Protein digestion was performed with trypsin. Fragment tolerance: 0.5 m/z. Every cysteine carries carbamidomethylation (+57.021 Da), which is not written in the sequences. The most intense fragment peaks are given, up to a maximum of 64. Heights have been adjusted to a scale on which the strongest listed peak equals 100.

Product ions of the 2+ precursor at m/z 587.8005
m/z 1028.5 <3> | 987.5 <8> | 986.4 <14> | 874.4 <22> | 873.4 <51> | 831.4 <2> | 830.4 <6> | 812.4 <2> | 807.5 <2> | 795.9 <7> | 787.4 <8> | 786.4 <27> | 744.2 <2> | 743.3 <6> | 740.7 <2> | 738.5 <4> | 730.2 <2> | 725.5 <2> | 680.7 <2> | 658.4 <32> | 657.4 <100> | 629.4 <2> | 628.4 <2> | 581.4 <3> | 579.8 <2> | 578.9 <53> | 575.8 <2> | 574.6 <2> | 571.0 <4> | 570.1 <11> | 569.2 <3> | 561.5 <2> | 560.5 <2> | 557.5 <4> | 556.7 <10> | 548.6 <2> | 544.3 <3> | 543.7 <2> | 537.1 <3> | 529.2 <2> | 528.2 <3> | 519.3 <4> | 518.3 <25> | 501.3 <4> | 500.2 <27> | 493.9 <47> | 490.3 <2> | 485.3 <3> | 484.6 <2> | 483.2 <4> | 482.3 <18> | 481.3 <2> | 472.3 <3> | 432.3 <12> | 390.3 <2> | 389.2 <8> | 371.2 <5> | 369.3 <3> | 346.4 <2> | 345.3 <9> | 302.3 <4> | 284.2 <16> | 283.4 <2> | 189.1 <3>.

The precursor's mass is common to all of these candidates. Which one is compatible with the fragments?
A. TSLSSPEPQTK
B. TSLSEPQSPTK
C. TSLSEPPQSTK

The answer is TSLSEPQSPTK, option B.

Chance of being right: 99%
Fragment ions: 189.1 = b2, 284.2 = b3-18, 302.3 = b3, 345.3 = y3, 371.2 = b4-18, 389.2 = b4, 390.3 = b4 isotope, 432.3 = y4, 490.3 = a5, 493.9 = y9^2, 500.2 = b5-18, 518.3 = b5, 519.3 = b5 isotope, 578.9 = precursor-18^2, 657.4 = y6, 658.4 = y6 isotope, 743.3 = b7, 744.2 = b7 isotope, 786.4 = y7, 787.4 = y7 isotope, 812.4 = b8-18, 830.4 = b8, 831.4 = b8 isotope, 873.4 = y8, 874.4 = y8 isotope, 986.4 = y9, 987.5 = y9 isotope, 1028.5 = b10